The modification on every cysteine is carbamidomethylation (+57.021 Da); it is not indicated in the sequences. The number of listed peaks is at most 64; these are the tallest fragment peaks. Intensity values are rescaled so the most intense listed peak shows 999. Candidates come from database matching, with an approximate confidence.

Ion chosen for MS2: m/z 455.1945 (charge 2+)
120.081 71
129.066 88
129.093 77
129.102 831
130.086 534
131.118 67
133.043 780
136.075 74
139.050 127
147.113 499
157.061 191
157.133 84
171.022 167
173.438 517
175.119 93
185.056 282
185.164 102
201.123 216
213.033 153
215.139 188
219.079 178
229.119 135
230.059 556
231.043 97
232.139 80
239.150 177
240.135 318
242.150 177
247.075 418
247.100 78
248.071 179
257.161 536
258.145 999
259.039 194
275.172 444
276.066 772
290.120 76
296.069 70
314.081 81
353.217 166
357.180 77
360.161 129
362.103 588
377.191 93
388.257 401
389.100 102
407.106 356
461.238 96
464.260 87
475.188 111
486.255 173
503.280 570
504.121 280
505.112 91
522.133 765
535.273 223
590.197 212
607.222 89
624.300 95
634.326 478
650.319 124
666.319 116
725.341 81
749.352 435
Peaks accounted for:
- y2-17, 258.145
- y1-18, 129.102
- a1, 133.043
- b2, 276.066
- b4, 522.133
- internal-DMD, 362.103
- y4, 503.280
- y2-18, 257.161
- y1-17, 130.086
- y1, 147.113
- y5, 634.326
- y2, 275.172
- y6, 749.352
- internal-DM, 247.075
- y3, 388.257
- b3, 407.106
- b4-18, 504.121
- internal-DI-28, 201.123
- a2, 248.071
- internal-DM-28, 219.079
- internal-IQ, 242.150
- y4-17, 486.255
- internal-DI, 229.119
- internal-MDI, 360.161
- internal-DMDI, 475.188
- internal-DIQ, 357.180
Best hit: CDMDIQK
Certainty: 99%
Could also be: none
Modifications: only the fixed ones
Mass error: +1.4 ppm
Share of listed intensity explained: 66%
Bonds covered: 6 of 6
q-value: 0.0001
Precursor neutral mass: 908.374 Da
Stretches of unproven order: none

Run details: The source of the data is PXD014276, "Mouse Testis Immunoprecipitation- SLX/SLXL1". The sample material stems from Mus musculus. Proteolytic enzyme: trypsin. The peptide ions were fragmented by HCD.